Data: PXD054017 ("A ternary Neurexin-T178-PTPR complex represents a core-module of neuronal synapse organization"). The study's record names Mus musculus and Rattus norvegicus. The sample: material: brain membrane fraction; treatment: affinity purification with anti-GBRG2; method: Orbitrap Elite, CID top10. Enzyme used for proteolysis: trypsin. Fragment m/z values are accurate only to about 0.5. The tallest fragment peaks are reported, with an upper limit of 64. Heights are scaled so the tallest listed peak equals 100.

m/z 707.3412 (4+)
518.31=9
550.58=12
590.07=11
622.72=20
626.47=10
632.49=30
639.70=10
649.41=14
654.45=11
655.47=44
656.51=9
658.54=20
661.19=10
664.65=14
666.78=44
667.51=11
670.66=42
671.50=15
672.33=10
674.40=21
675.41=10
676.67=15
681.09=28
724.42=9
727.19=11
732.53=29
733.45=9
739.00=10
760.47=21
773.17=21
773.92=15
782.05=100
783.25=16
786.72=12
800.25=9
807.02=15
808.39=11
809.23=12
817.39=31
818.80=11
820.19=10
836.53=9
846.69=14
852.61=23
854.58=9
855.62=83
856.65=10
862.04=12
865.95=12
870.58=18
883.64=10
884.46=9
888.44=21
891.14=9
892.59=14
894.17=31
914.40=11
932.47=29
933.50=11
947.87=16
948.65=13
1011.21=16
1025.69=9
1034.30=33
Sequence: SGPFGQIFRPDNFVFGQS(+27.99)GAGNNWAK [0.90]
Modifications: formylation on S18; Chemical formula: C129H180N36O37; Precursor mass error: +1.7 ppm; Matched intensity: 33%; Neutral mass: 2825.336 Da; Residues the ladder does not order: S1-P10, D11-F13, G16-Q17, A20-G21, N23-K26
Fragment annotation:
518.31 → y4
632.49 → y5
732.53 → b13²⁺
760.47 → y7
782.05 → b14²⁺
817.39 → y8
855.62 → b15²⁺
870.58 → y16²⁺
932.47 → y9
933.50 → y9+i
1034.30 → b19²⁺